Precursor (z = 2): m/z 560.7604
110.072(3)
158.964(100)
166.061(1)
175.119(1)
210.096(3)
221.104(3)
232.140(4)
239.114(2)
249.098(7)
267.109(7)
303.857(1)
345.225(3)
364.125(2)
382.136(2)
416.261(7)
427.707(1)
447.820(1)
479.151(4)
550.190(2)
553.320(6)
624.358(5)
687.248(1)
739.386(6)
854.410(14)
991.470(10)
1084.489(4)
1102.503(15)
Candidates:
* EHDDAHAIGR [99%]
PTMs: none
Calculated monoisotopic mass: 1119.5057 Da
Error: +0.5 ppm
Matched intensity: 40%
Cleavages seen: 9 of 9
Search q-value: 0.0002
Species: Candidatus Nitrosocaldus
Precursor neutral mass: 1119.506 Da
Labelled peaks: imm H at 110.07, y(1) at 175.12, y(2) at 232.14, a(2) at 239.11, b(2)-H2O at 249.10, b(2) at 267.11, y(3) at 345.23, b(3)-H2O at 364.13, b(3) at 382.14, y(4) at 416.26, y(8)++ at 427.71, b(4)-H2O at 479.15, b(5)-H2O at 550.19, y(5) at 553.32, y(6) at 624.36, b(6)-H2O at 687.25, y(7) at 739.39, y(8) at 854.41, y(9) at 991.47

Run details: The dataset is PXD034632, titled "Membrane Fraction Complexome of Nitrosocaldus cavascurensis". Derived from Candidatus Nitrosocaldus cavascurensis. Conditions of this sample: material: cell membrane fraction; medium: freshwater medium with 1 mM ammonium chloride and 1 mM pyruvate; setting: bioreactor batch culture at 68 °C, pH 7.0; extract: n-dodecyl-beta-D-maltoside solubilized membrane proteins, blue-native PAGE gel bands. Proteins were proteolysed with trypsin. Source instrument: Q Exactive HF. Processing: isotope clusters collapsed and converted to charge 1; other peaks left as measured.